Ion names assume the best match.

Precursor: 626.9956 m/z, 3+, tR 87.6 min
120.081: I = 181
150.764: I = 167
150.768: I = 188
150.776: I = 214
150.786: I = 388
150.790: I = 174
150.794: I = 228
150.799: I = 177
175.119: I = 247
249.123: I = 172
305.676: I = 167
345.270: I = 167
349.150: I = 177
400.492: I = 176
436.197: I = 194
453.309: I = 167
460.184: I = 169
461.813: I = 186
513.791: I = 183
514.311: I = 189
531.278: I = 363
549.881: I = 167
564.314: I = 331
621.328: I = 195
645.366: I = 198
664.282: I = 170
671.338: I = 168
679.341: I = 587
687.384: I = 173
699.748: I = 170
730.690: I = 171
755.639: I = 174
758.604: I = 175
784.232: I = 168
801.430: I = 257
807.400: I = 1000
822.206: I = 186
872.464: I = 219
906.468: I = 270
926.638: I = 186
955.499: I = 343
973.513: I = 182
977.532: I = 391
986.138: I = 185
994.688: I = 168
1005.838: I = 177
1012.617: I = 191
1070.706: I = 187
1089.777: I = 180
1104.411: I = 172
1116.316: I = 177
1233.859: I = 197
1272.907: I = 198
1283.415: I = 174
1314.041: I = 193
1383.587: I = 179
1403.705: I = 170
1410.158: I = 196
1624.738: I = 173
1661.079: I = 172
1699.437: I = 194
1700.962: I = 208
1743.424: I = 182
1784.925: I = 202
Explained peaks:
807.400: y6
679.341: y5
955.499: b9-H2O
564.314: y4
906.468: y7
801.430: b7
175.119: y1
872.464: b8
973.513: b9
120.081: imm F
349.150: internal YAN
687.384: b6
Peptide: KPQVYANATVQDFLER, 0.99
Modified residues: none
Calculated mass: 1877.9636 Da
Share of listed intensity explained: 28%
Backbone bonds with an ion: 8 of 15
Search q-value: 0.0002
Protein: Protein kinase domain-containing protein (CHLRE_10g457700v5, A0A2K3DBM5)
Residues: 12-27
Taxon: Chlamydomonas reinhardtii

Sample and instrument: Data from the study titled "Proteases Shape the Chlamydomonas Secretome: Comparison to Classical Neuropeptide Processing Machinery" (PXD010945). The sample was taken from Chlamydomonas reinhardtii. Recorded for this sample: material: soluble secretome of mating gametes; extract: SDS-PAGE gel slice, tryptic digest. The digest was prepared with trypsin. Instrument = Orbitrap Fusion.